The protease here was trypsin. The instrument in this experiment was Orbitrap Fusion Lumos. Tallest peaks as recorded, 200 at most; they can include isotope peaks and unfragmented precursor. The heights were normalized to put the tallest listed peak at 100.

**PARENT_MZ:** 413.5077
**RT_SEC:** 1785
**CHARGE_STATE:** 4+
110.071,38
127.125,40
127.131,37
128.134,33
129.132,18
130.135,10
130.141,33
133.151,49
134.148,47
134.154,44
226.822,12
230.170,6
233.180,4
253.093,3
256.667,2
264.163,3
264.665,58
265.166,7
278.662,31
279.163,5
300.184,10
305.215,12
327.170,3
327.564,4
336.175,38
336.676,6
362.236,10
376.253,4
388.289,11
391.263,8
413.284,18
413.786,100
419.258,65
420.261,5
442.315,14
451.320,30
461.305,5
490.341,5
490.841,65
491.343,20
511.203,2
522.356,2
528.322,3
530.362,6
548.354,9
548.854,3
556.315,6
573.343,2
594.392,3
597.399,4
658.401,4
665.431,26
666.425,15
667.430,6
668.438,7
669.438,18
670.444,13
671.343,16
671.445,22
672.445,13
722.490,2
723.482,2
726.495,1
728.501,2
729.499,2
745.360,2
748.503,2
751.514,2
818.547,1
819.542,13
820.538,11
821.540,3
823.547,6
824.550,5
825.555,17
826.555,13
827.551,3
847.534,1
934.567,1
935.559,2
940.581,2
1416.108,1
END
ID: (+304.21)-GGHDPK(+304.21)K(+304.21) - very high
Modified residues: a TMTpro tag on the N-terminus, a TMTpro tag on K6 and a TMTpro tag on K7; Chemical formula: C55[13C]21H126N14[15N]6O19; Calculated mass: 1650.0035 Da; Matched intensity: 60%; Order taken from the database: none
Fragment ions: immonium H = 110.071, reporter ion = 127.125, reporter ion = 127.131, reporter ion = 128.134, reporter ion = 129.132, reporter ion = 130.135, reporter ion = 130.141, reporter ion = 133.151, reporter ion = 134.148, reporter ion = 134.154, internal HD = 253.093, b3++ = 278.662, b3++ M+1 = 279.163, whole tag = 305.215, b4-H2O++ = 327.170, y3+++ = 327.564, b4++ = 336.175, b4++ M+1 = 336.676, b1 = 362.236, a2 = 391.263, b2 = 419.258, b2 M+1 = 420.261, y2++ = 442.315, y1 = 451.320, y3++ = 490.841, y3++ M+1 = 491.343, a3 = 528.322, internal PK(+304.21) = 530.362, y4++ = 548.354, y4++ M+1 = 548.854, b3 = 556.315, b4 = 671.343